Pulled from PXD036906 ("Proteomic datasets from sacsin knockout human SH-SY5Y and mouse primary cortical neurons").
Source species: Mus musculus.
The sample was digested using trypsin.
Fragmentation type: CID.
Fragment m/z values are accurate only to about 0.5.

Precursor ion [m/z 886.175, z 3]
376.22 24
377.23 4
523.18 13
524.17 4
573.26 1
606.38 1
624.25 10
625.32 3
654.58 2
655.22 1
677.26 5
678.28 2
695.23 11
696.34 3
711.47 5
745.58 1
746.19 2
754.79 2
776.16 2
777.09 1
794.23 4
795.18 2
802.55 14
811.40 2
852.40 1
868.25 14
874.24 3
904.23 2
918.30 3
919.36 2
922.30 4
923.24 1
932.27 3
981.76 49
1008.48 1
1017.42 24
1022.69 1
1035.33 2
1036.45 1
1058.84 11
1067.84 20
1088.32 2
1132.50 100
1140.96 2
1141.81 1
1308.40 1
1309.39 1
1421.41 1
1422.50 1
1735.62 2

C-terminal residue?
K = lysine.

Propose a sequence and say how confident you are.
[TMT6plex]-VNFDNVGLGYLSLLQVATFK[TMT6plex] [near certain, 99%]

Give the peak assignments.
376.22  y1
523.18  y2
624.25  y3
695.23  y4
794.23  y5
922.30  y6
1035.33  y7
918.30  b6
711.47  b11^2+
868.25  b14^2+
932.27  b15^2+
981.76  b16^2+
1067.84  b18^2+
802.55  b13-H2O^2+
1132.50  b19-H2O^2+
1017.42  y7-H2O or b17^2+
1058.84  b18-H2O^2+ or b18-NH3^2+
377.23  y1 isotope
524.17  y2 isotope
625.32  y3 isotope
696.34  y4 isotope
795.18  y5 isotope
919.36  b6 isotope
923.24  y6 isotope
1036.45  y7 isotope

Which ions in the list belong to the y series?
y1, y2, y3, y4, y5, y6 and y7.

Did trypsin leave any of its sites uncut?
Count: 0.